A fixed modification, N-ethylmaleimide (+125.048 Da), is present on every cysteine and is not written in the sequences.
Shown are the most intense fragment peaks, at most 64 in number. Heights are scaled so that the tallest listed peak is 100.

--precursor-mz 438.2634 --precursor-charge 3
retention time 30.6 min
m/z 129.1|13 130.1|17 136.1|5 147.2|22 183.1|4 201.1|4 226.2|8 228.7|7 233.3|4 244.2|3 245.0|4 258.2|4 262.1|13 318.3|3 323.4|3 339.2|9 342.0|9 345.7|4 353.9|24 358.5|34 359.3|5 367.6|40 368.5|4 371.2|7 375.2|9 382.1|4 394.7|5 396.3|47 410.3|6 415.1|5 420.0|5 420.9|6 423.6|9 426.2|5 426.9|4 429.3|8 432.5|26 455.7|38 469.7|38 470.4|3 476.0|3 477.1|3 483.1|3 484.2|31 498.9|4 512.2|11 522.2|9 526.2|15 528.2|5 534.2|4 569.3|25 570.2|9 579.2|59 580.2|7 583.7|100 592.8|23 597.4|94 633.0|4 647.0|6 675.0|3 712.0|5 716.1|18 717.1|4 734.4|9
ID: TRIIIHGFIDK, 99%
PTMs: none; Chemical formula: C61H101N17O15; Intensity explained: 65%; Observed mass: 1311.768 Da; Residues whose order the peaks leave open: T1-R2
Peaks accounted for: 129.1 y1-H2O; 147.2 y1; 258.2 b2; 262.1 y2; 358.5 y6^2+; 367.6 b6^2+; 371.2 b3; 375.2 y3; 396.3 b7^2+; 432.5 precursor-H2O^3+; 469.7 b8^2+; 484.2 b4; 522.2 y4; 526.2 b9^2+; 528.2 y9^2+; 579.2 y5; 580.2 y5 13C; 583.7 b10^2+; 597.4 b5; 716.1 y6; 717.1 y6 13C; 734.4 b6

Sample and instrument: Protein digestion was performed with trypsin. MS instrument: Orbitrap Fusion Lumos | fragmentation: HCD. Expect fragment mass errors of up to 0.5 m/z.